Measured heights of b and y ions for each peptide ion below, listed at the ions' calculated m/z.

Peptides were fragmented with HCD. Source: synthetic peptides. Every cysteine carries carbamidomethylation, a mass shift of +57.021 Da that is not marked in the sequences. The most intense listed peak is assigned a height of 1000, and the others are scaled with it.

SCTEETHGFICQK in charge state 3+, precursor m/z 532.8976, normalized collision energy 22
-----
147.113 | 25 "y1"
248.070 | 251 "b2"
495.745 | 55 "y8^2"
560.266 | 33 "y9^2"
624.788 | 145 "y10^2"
675.311 | 1000 "y11^2"
755.327 | 74 "y12^2"
-----

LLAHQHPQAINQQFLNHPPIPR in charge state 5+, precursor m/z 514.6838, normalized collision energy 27
-----
175.119 | 60 "y1"
227.175 | 138 "b2"
272.172 | 87 "y2"
290.184 | 199 "y5^2"
298.213 | 58 "b3"
332.851 | 40 "b9^3"
358.714 | 87 "y6^2"
364.210 | 36 "y9^3"
408.560 | 29 "b11^3"
415.735 | 209 "y7^2"
451.246 | 145 "b12^3"
463.254 | 154 "b8^2"
472.277 | 522 "y8^2"
482.309 | 91 "y4"
498.772 | 623 "b9^2"
545.811 | 1000 "y9^2"
555.314 | 351 "b10^2"
563.330 | 25 "b5"
579.361 | 585 "y5"
609.841 | 136 "y10^2"
612.336 | 459 "b11^2"
664.350 | 56 "b17^3"
676.365 | 175 "b12^2"
700.389 | 107 "b6"
716.420 | 56 "y6"
740.394 | 80 "b13^2"
-----

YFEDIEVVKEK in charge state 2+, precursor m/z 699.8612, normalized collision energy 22
-----
147.113 | 158 "y1"
276.155 | 215 "y2"
311.139 | 1000 "b2"
404.250 | 413 "y3"
440.182 | 271 "b3"
480.274 | 12 "y8^2"
503.319 | 265 "y4"
544.795 | 542 "y9^2"
555.209 | 423 "b4"
602.387 | 232 "y5"
618.330 | 543 "y10^2"
626.808 | 19 "b10^2"
668.293 | 197 "b5"
731.430 | 605 "y6"
797.335 | 107 "b6"
844.514 | 362 "y7"
896.404 | 115 "b7"
959.541 | 408 "y8"
995.472 | 85 "b8"
1088.583 | 906 "y9"
1123.567 | 24 "b9"
1235.652 | 96 "y10"
1252.610 | 78 "b10"
-----

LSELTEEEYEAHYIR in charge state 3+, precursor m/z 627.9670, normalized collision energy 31
-----
175.119 | 251 "y1"
201.123 | 473 "b2"
288.203 | 199 "y2"
294.666 | 25 "y4^2"
330.166 | 378 "b3"
394.706 | 32 "y6^2"
443.250 | 48 "b4"
451.266 | 303 "y3"
476.238 | 134 "y7^2"
540.759 | 129 "y8^2"
588.325 | 433 "y4"
605.280 | 260 "y9^2"
659.362 | 422 "y5"
669.802 | 299 "y10^2"
673.340 | 30 "b6"
720.326 | 1000 "y11^2"
776.868 | 474 "y12^2"
788.405 | 362 "y6"
841.389 | 287 "y13^2"
884.905 | 419 "y14^2"
951.468 | 435 "y7"
1080.511 | 259 "y8"
1209.553 | 287 "y9"
1338.596 | 150 "y10"
1439.644 | 92 "y11"
-----

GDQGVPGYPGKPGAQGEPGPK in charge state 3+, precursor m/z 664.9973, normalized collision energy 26
-----
173.056 | 7 "b2"
244.166 | 4 "y2"
301.114 | 20 "b3"
358.136 | 71 "b4"
398.240 | 47 "y4"
457.204 | 111 "b5"
469.241 | 7 "y10^2"
554.257 | 3 "b6"
561.799 | 4 "y12^2"
584.304 | 3 "y6"
610.325 | 130 "y13^2"
691.857 | 15 "y14^2"
705.344 | 2 "b15^2"
712.362 | 3 "y7"
720.367 | 20 "y15^2"
768.894 | 1000 "y16^2"
774.342 | 11 "b8"
818.428 | 10 "y17^2"
840.421 | 3 "y9"
846.939 | 32 "y18^2"
910.968 | 2 "y19^2"
937.474 | 77 "y10"
1065.569 | 3 "y11"
1122.590 | 3 "y12"
1219.643 | 17 "y13"
-----

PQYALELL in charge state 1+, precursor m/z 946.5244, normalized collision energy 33
-----
132.102 | 12 "y1"
226.119 | 1000 "b2"
245.186 | 28 "y2"
374.229 | 11 "y3"
389.182 | 822 "b3"
460.219 | 896 "b4"
487.313 | 6 "y4"
573.303 | 296 "b5"
702.346 | 404 "b6"
721.413 | 9 "y6"
815.430 | 115 "b7"
-----

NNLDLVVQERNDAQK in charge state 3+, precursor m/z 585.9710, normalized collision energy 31
-----
147.113 | 554 "y1"
229.093 | 834 "b2"
342.177 | 115 "b3"
346.208 | 302 "y3"
461.235 | 146 "y4"
544.278 | 486 "y9^2"
593.812 | 499 "y10^2"
650.354 | 587 "y11^2"
707.868 | 1000 "y12^2"
731.379 | 253 "y6"
764.410 | 575 "y13^2"
860.422 | 137 "y7"
1087.549 | 103 "y9"
-----

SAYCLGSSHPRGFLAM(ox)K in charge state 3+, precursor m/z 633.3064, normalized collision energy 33
-----
147.113 | 191 "y1"
159.076 | 254 "b2"
294.148 | 198 "y2"
322.140 | 203 "b3"
365.185 | 142 "y3"
468.260 | 84 "y8^2"
482.170 | 64 "b4"
536.790 | 76 "y9^2"
580.306 | 81 "y10^2"
623.822 | 80 "y11^2"
652.332 | 1000 "y12^2"
682.359 | 26 "y6"
708.874 | 794 "y13^2"
788.890 | 569 "y14^2"
870.421 | 215 "y15^2"
935.513 | 252 "y8"
1072.572 | 29 "y9"
1159.604 | 18 "y10"
1303.658 | 28 "y12"
-----

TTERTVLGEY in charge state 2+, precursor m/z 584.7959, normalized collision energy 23
-----
182.081 | 920 "y1"
203.103 | 93 "b2"
311.124 | 74 "y2"
344.685 | 13 "b6^2"
368.145 | 275 "y3"
401.227 | 34 "b7^2"
429.738 | 48 "b8^2"
481.229 | 165 "y4"
488.246 | 46 "b4"
494.259 | 465 "b9^2"
534.272 | 10 "y9^2"
580.298 | 17 "y5"
589.294 | 30 "b5"
681.345 | 13 "y6"
688.362 | 394 "b6"
801.446 | 989 "b7"
837.446 | 31 "y7"
858.468 | 393 "b8"
966.489 | 196 "y8"
987.511 | 1000 "b9"
1067.537 | 20 "y9"
-----

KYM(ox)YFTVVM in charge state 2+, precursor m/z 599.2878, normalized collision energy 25
-----
150.058 | 372 "y1"
249.127 | 393 "y2"
348.195 | 12 "y3"
425.694 | 54 "b6^2"
439.201 | 14 "b3"
449.243 | 7 "y4"
475.228 | 31 "b7^2"
524.762 | 12 "b8^2"
602.264 | 15 "b4"
749.333 | 56 "b5"
850.380 | 211 "b6"
906.410 | 6 "y7"
949.449 | 1000 "b7"
1048.517 | 355 "b8"
-----

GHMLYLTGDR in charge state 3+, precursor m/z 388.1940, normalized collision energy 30
-----
175.119 | 518 "y1"
195.088 | 402 "b2"
224.611 | 24 "y4^2"
290.146 | 60 "y2"
326.128 | 662 "b3"
347.167 | 501 "y3"
439.212 | 416 "b4"
448.215 | 1000 "y4"
561.299 | 125 "y5"
602.276 | 280 "b5"
715.360 | 51 "b6"
-----